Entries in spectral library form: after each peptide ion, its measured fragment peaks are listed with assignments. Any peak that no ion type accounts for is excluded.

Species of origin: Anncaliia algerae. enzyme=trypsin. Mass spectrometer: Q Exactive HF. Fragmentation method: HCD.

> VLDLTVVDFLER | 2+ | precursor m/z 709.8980
175.119 451 y1
185.165 999 a2
213.160 604 b2
328.185 991 b3
564.314 577 y4
778.407 777 y6
877.469 532 y7
978.525 945 y8
1206.629 437 y10
Confidence: firm, 99%